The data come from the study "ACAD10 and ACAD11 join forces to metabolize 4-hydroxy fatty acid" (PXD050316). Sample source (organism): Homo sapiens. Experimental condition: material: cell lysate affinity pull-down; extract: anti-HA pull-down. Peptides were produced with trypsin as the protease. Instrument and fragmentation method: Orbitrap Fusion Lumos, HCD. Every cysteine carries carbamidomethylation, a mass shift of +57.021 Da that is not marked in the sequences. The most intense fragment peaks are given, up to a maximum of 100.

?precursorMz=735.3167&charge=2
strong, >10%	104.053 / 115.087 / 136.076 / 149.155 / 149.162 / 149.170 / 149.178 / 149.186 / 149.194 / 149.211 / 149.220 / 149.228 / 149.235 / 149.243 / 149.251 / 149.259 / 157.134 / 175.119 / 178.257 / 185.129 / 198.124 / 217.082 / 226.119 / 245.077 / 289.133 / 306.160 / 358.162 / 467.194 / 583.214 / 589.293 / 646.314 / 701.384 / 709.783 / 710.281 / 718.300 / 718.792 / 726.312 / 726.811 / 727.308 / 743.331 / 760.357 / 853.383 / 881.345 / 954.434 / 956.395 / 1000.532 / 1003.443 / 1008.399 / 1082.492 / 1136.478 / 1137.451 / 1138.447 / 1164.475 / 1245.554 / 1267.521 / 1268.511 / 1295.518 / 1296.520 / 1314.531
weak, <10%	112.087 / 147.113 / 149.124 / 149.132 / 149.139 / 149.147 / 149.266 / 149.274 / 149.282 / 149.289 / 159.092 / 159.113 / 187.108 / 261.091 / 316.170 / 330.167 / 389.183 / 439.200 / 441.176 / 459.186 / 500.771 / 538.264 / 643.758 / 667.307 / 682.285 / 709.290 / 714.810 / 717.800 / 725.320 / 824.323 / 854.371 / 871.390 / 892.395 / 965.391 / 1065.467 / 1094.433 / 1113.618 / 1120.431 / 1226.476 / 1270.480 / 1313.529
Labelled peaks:
m/z 175.119: y1
m/z 306.160: y2
m/z 589.293: y4
m/z 646.314: y5
m/z 760.357: y6
m/z 1003.443: y9
m/z 185.129: b2
m/z 316.170: b3
m/z 467.194: b4
m/z 710.281: b7
m/z 824.323: b8
m/z 881.345: b9
m/z 1164.475: b11
m/z 1295.518: b12
m/z 289.133: y2-NH3
m/z 743.331: y6-NH3
m/z 871.390: y7-H2O
m/z 1137.451: y10-NH3
m/z 157.134: a2
m/z 439.200: a4
m/z 682.285: a7
m/z 1136.478: a11
m/z 1267.521: a12
m/z 726.312: prec-H2O^2
m/z 726.811: prec-NH3^2
m/z 104.053: imm(M)
m/z 112.087: imm(R-NH3)
m/z 159.092: imm(W)
m/z 727.308: prec-NH3^2 iso1
m/z 1138.447: y10-NH3 iso1
Top candidate: ALMEGGENGPWMR, carrying a sodium ion in place of a proton (+21.982 Da) at an undetermined site
Assignment confidence: 0.90
Measured neutral mass: 1468.619 Da